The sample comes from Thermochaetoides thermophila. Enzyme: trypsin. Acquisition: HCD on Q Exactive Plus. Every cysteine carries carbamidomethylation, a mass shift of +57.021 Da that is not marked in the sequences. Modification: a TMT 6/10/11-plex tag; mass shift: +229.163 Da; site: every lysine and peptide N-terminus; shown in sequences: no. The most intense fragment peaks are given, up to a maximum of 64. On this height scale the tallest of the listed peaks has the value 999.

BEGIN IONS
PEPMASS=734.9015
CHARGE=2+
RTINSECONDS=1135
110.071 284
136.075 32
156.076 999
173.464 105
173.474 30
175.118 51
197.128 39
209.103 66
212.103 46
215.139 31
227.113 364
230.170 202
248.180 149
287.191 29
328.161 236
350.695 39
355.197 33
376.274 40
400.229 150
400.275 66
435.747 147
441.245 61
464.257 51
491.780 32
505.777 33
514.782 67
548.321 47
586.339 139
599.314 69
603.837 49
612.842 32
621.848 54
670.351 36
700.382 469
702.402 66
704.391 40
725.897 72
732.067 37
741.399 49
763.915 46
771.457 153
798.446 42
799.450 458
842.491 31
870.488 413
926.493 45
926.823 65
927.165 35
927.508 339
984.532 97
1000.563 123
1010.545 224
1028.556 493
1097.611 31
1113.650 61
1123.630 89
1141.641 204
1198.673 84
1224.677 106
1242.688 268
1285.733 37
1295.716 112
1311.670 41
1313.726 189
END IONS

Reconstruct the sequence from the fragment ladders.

The 2+ precursor ion, m/z 734.9015, has neutral mass 1467.788 Da.

We read the y series from the C-terminus, starting from water plus a proton (19.018):
y1 156.076: +137.058 = H
y2 227.113: +71.037 = A
y3 328.161: +101.048 = T
y4 441.245: +113.084 = L/I
y6 599.314: +158.069 = possibly A + S, or G + T
y7 670.351: +71.037 = A
Delta (MH+ - last y): 798.44 = residues not identified by this step

From the N-terminus, the b series, with one proton (1.007) as its origin:
b1 287.191: +286.184 = G with the terminal +229.16
b2 400.275: +113.084 = L/I
b? 586.339: +186.064 = possibly W, or A + D, or E + G
b? 700.382: +114.043 = N
b? 799.450: +99.068 = V
b? 870.488: +71.038 = A
b? 927.508: +57.020 = G
b? 1028.556: +101.048 = T
b? 1141.641: +113.085 = L/I
b? 1242.688: +101.047 = T
b? 1313.726: +71.038 = A
Gap from the last b ion to MH+ - H2O: 137.06 = H

These steps get as far as GL{186.064}NVAGTLTAH, leaving the gaps open. Any L could be I.

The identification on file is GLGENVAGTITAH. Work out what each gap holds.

The gap of 186.064 is GE, calculated 186.064.
Peptide mass: 1467.788 Da (calculated).

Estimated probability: 0.99
Peak annotations: 110.071 imm H; 156.076 y1+; 197.128 int(TI-H2O); 209.103 y2-H2O+; 215.139 int(TI); 227.113 y2+; 230.170 intact tag; 287.191 b1+; 328.161 y3+; 400.275 b2+; 441.245 y4+; 586.339 b4+; 599.314 y6+; 670.351 y7+; 700.382 b5+; 725.897 prec-H2O++; 771.457 a6+; 799.450 b6+; 842.491 a7+; 870.488 b7+; 927.508 b8+; 1000.563 a9+; 1010.545 b9-H2O+; 1028.556 b9+; 1113.650 a10+; 1123.630 b10-H2O+; 1141.641 b10+; 1224.677 b11-H2O+; 1242.688 b11+; 1285.733 a12+; 1295.716 b12-H2O+; 1313.726 b12+